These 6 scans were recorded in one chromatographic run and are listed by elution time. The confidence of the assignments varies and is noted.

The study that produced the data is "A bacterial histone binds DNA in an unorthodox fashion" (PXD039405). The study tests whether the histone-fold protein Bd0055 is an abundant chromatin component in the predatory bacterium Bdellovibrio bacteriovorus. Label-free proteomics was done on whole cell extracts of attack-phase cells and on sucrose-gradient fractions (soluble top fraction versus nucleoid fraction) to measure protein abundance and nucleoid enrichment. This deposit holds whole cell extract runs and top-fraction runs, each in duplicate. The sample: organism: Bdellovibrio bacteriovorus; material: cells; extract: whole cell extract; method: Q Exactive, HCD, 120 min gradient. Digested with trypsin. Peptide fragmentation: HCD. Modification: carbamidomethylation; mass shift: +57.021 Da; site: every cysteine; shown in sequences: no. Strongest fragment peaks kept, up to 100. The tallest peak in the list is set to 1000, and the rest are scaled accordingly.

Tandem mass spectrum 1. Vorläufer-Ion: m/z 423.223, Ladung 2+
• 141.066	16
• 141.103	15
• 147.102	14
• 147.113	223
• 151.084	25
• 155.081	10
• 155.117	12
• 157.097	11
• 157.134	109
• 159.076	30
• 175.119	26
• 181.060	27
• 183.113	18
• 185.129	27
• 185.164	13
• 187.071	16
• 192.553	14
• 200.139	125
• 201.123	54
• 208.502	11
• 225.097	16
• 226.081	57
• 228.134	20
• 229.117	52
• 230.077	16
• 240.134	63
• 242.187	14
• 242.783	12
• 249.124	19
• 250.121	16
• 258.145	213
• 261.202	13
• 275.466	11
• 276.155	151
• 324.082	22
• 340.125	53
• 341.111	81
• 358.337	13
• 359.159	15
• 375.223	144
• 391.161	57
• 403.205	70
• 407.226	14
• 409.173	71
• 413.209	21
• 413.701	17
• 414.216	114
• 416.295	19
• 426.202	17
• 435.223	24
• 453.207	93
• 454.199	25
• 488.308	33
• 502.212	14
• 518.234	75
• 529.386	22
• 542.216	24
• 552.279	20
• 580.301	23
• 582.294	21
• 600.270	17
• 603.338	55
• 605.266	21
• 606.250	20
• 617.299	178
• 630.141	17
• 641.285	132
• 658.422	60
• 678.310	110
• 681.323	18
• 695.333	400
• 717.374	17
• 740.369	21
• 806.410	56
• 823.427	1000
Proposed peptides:
* QNDLVEK, 99%
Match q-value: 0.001
Residues whose order the peaks leave open: none
Explained peaks:
- y(1), 147.113
- b(2)-H2O, 225.097
- b(2)-NH3, 226.081
- y(2)-H2O, 258.145
- y(2), 276.155
- b(3)-H2O, 340.125
- b(3)-NH3, 341.111
- y(3), 375.223
- precursor-H2O^2, 414.216
- b(4)-H2O, 453.207
- y(4), 488.308
- b(5)-H2O, 552.279
- y(5), 603.338
- b(6)-H2O, 681.323
- y(6), 717.374

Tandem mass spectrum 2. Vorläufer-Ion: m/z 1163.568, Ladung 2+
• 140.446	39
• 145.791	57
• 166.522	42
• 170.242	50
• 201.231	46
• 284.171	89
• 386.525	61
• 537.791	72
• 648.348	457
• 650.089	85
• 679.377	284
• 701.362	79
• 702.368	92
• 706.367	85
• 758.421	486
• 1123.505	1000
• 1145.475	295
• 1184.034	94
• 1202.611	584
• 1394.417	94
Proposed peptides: not identified

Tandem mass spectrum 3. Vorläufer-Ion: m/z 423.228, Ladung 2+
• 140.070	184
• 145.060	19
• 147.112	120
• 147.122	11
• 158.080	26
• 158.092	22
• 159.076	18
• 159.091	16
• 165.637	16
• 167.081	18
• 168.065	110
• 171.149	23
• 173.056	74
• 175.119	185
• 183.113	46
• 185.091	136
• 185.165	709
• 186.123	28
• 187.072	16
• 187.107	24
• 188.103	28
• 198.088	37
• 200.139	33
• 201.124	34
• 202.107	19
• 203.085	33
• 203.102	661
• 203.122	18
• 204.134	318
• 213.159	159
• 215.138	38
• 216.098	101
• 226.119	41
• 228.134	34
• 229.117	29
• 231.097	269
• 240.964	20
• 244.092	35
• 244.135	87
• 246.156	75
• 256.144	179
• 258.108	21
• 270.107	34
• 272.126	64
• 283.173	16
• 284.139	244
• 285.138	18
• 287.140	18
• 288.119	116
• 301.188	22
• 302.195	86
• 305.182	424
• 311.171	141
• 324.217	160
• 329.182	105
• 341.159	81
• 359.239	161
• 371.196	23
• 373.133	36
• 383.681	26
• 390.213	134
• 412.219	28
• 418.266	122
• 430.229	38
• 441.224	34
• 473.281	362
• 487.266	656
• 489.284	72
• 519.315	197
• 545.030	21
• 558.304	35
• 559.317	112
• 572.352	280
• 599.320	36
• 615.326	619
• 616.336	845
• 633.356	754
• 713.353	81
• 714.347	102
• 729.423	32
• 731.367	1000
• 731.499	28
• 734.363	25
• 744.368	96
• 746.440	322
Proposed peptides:
* LDGAEIAR isolated at M+1, 75%
Explained peaks:
- y(1)-NH3, 158.092
- y(1), 175.119
- a(2), 201.124
- b(2), 229.117
- int. DGA, 244.092
- y(2), 246.156
- int. GAE, 258.108
- y(3), 359.239
- int. DGAE, 373.133
- y(5), 559.317
- y(6)-NH3, 599.320
- y(6), 616.336
- y(7)-H2O, 713.353
- y(7)-NH3, 714.347
- y(7), 731.367
Likely also present: TEGAPWGK (2+), giving y(1) 147.112, y(2) 204.134, b(2) 231.097, b(3) 288.119, y(3) 390.213, y(4) 487.266, y(5) 558.304, y(6) 615.326, y(7) 744.368

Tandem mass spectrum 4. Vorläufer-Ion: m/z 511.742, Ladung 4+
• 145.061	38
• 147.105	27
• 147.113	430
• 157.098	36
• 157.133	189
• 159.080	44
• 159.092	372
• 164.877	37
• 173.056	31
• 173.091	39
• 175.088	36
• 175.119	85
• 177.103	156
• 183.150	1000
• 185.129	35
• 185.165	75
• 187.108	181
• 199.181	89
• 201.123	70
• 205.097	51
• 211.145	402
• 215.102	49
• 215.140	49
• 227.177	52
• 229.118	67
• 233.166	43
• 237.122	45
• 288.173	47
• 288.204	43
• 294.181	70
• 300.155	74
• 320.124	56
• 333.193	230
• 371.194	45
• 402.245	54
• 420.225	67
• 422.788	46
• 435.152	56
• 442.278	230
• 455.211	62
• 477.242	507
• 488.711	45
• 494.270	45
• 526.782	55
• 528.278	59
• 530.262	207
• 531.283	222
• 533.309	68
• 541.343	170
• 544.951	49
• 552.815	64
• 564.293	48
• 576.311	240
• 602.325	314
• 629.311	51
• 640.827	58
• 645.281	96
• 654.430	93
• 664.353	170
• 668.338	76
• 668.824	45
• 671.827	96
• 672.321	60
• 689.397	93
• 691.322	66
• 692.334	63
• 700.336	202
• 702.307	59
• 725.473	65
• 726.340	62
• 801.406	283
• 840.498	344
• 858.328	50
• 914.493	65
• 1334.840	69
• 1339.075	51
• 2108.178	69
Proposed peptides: unassigned

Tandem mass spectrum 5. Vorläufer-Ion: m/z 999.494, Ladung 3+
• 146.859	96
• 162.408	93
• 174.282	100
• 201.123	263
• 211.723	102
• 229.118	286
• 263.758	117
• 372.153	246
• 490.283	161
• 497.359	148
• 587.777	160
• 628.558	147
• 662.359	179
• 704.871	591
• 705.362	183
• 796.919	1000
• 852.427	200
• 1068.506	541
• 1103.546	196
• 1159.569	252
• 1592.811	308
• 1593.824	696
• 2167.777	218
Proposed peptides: unassigned

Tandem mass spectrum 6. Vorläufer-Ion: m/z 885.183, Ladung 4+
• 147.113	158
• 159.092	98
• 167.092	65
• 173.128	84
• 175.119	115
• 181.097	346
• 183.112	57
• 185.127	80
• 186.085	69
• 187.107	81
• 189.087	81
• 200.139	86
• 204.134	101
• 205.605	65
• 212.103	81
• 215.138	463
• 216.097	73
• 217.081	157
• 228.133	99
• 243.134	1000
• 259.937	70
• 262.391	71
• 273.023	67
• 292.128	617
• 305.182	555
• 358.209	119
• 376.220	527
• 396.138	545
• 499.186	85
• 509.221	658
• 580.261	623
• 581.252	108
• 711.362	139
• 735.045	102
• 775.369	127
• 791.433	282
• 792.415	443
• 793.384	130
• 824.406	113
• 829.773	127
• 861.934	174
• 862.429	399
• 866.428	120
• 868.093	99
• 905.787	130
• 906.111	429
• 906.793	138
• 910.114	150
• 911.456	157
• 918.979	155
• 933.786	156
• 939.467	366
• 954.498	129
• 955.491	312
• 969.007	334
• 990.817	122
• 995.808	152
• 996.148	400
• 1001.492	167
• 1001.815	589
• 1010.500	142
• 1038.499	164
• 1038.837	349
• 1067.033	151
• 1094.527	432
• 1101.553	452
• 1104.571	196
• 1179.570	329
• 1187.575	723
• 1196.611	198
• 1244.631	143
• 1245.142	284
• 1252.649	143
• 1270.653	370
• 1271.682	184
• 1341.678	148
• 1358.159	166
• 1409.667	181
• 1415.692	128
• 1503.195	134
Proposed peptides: none found